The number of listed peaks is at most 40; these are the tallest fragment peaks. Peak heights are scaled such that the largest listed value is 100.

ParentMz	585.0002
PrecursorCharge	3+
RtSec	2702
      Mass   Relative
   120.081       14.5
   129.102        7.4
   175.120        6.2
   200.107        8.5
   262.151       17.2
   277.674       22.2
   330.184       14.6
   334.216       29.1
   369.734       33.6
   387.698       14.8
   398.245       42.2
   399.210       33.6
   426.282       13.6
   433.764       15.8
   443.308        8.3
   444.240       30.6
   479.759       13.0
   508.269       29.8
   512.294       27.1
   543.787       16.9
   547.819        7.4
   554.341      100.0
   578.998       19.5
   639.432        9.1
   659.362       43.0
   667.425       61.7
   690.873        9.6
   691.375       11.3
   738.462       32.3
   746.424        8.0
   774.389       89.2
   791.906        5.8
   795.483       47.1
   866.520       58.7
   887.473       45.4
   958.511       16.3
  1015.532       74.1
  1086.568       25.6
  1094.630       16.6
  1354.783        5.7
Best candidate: RVVAQLAGALDFLHSR, probability 99%
Modified residues: none
Theoretical neutral mass: 1751.9795 Da
Mass error: -0.4 ppm
Order not shown by the fragments: R1-A4
Assigned peaks:
| m/z | ion |
|---|---|
| 175.120 | y1 |
| 262.151 | y2 |
| 399.210 | y3 |
| 200.107 | y3^2 |
| 512.294 | y4 |
| 659.362 | y5 |
| 330.184 | y5^2 |
| 774.389 | y6 |
| 387.698 | y6^2 |
| 887.473 | y7 |
| 444.240 | y7^2 |
| 958.511 | y8 |
| 479.759 | y8^2 |
| 1015.532 | y9 |
| 508.269 | y9^2 |
| 1086.568 | y10 |
| 543.787 | y10^2 |
| 426.282 | b4 |
| 554.341 | b5 |
| 277.674 | b5^2 |
| 667.425 | b6 |
| 334.216 | b6^2 |
| 738.462 | b7 |
| 369.734 | b7^2 |
| 795.483 | b8 |
| 398.245 | b8^2 |
| 866.520 | b9 |
| 433.764 | b9^2 |
| 1094.630 | b11 |
| 547.819 | b11^2 |
| 1354.783 | b13 |
| 746.424 | b14^2 |
| 690.873 | y13-18^2 |
| 120.081 | b2-17^2 |
| 639.432 | a6 |
| 578.998 | parent-18^3 |
| 691.375 | y13-18^2+i |

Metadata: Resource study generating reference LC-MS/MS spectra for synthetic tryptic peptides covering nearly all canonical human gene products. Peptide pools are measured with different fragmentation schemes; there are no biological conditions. Conditions of this sample: run type: standard. MS2 fragmentation method: HCD. No biological sample was used; the peptides were synthesised.